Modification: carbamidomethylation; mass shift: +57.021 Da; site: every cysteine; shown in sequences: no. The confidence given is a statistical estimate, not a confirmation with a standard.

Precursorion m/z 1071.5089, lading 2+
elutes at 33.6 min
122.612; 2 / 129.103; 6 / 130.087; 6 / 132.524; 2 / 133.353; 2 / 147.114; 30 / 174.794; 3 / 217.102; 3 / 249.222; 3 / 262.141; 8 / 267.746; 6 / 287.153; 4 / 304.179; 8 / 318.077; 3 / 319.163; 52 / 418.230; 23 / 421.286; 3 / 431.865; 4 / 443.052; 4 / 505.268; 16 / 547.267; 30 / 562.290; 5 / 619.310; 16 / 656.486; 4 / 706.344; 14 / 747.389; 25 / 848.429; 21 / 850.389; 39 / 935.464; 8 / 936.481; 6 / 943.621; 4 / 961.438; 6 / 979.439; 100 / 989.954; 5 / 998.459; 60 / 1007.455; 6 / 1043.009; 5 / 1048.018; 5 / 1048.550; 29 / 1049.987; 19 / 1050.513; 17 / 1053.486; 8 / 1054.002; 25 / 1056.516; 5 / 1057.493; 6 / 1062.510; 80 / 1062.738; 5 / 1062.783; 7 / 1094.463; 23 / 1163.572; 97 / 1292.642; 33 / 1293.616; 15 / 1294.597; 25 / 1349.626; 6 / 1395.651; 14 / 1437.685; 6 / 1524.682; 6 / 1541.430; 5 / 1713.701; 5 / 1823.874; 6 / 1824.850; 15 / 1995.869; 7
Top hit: FRNESITSLDEGSSGGSVGN(deam)K (confident)
Mods: deamidation on N20; Theoretical neutral mass: 2140.9873 Da; Precursor error: +7.5 ppm; Protein's organism: Homo sapiens; Measured neutral mass: 2141.003 Da; Order not fixed by the main ion series: F1-R2, N3-E4, S5-I6
Fragment matches: 129.103 -> y1-H2O, 130.087 -> y1-NH3, 147.114 -> y1, 262.141 -> y2, 287.153 -> b2-NH3, 304.179 -> b2, 319.163 -> y3, 418.230 -> y4, 505.268 -> y5, 547.267 -> b4, 562.290 -> y6, 619.310 -> y7, 706.344 -> y8, 747.389 -> b6, 848.429 -> b7, 850.389 -> y10, 935.464 -> b8, 961.438 -> y11-H2O, 979.439 -> y11, 989.954 -> b20-NH3 2+, 998.459 -> b20 2+, 1048.550 -> b9, 1062.510 -> prec-H2O 2+, 1094.463 -> y12, 1163.572 -> b10, 1292.642 -> b11, 1294.597 -> y14, 1349.626 -> b12, 1395.651 -> y15, 1823.874 -> b18, 1995.869 -> b20

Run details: The sample is from Homo sapiens. Enzyme: trypsin. Which fragmentation method? HCD.